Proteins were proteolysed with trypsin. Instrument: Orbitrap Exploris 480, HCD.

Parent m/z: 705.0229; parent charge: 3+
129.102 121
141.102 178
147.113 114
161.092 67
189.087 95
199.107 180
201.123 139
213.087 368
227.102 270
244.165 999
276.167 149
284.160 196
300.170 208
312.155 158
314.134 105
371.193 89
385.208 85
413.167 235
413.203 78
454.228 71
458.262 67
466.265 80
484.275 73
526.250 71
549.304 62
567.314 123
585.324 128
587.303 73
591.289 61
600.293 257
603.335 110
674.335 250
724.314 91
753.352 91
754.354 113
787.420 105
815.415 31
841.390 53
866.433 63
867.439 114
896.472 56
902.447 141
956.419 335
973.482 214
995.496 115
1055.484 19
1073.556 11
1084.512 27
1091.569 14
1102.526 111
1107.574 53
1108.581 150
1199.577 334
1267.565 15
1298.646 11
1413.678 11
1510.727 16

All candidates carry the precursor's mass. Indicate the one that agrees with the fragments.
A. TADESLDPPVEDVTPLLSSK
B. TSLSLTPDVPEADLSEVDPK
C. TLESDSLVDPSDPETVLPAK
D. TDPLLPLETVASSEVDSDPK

Selected: B, TSLSLTPDVPEADLSEVDPK.

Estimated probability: 99%
Fragment assignments:
y2: 244.17
int(PD): 213.09
y11: 1199.58
int(PE): 227.10
y11++: 600.29
y6: 674.34
int(PEAD): 413.17
y9: 973.48
b3-H2O: 284.16
int(TP): 199.11
int(PDV): 312.16
y8: 902.45
int(SL): 201.12
b6-H2O: 585.32
y1-H2O: 129.10
y1: 147.11
y10: 1102.53
b6: 603.34
int(TPD): 314.13
y7: 787.42
b2: 189.09
b4-H2O: 371.19
y7-H2O++: 385.21
int(TPDV): 413.20
b5-H2O: 484.28
y5: 587.30
int(PEADL): 526.25
y4: 458.26
a2: 161.09
y11-H2O++: 591.29
b9-H2O: 896.47
b8: 815.42
y10-H2O: 1084.51
y14: 1510.73
y13: 1413.68
y12: 1298.65